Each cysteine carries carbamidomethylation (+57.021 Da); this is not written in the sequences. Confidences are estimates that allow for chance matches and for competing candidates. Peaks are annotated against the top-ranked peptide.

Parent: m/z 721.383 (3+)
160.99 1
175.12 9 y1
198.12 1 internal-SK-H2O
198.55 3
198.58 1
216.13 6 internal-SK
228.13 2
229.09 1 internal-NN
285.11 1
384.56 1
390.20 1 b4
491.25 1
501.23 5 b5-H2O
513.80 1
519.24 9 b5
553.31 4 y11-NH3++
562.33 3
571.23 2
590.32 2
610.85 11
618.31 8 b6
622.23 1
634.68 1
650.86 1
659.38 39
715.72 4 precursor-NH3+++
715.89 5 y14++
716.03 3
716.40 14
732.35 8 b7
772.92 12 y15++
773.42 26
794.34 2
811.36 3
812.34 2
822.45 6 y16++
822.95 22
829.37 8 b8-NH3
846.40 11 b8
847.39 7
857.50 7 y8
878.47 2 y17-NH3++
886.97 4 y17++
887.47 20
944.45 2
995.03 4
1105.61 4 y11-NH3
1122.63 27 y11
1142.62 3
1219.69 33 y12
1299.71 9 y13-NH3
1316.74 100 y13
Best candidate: SSSKEVNNPPPPAPVATGTRR (0.90)
PTMs: none | Molecular formula: C91H152N30O31 | Calculated monoisotopic mass: 2161.1240 Da | Bonds covered: 9 of 20 | Protein: GTPase-activating protein GYP5 (SMACR_06265, A0A8S8ZK03) | Stretches of unproven order: S1-K4, P11-A13, P14-R20

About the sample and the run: Species sampled: Sordaria macrospora. Recorded for this sample: strain: R19027 (wild type); genotype: wild type; genome: PRJNA391581; material: mycelium; time: 7 days; medium: BMM liquid medium; method: trypsin digestion, pH 8. Proteins were digested with trypsin.